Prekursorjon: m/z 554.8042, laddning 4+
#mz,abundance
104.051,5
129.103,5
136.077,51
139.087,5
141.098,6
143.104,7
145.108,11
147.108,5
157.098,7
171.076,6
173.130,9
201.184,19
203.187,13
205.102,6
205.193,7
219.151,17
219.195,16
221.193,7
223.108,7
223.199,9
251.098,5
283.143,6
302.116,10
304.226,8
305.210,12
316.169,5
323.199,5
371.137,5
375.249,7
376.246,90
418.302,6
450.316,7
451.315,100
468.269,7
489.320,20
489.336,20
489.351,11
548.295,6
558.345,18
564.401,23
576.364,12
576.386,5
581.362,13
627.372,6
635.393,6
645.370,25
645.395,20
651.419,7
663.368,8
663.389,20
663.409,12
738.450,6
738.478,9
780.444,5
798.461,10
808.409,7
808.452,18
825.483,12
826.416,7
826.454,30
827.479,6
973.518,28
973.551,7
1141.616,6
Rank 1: [iTRAQ8plex]-AISSYFVSTMSSSIK[iTRAQ8plex]
Conf.: confident, 99%
PTMs: an iTRAQ 8-plex tag on the N-terminus and an iTRAQ 8-plex tag on K15 | Calculated monoisotopic mass: 2215.2020 Da | Intensity explained: 58% | Bond coverage: 11 of 14 | Order not fixed by the main ion series: V7-M10
Annotated peaks: y1 +K[iTRAQ8plex] at 451.315, y2 +I at 564.401, y3 +S at 651.419, y4 +S at 738.478, y5 +S at 825.483, b1 +[iTRAQ8plex]-A at 376.246, b2 +I at 489.336, b3 +S at 576.364, b4 +S at 663.389, b5 +Y at 826.454, b6 +F at 973.518, b3-H2O at 558.345, b4-H2O at 645.395, b5-H2O at 808.452, b8-H2O at 1141.616, a5 at 798.461, internal SY-CO at 223.108, internal SY at 251.098, imm(M) at 104.051, imm(Y) at 136.077, whole tag at 305.210

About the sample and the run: The sample originates from Felis catus. Conditions of this sample: time: 7 days post-infection. Proteins were proteolysed with trypsin. The mass spectrometer used for acquisition was TripleTOF 5600.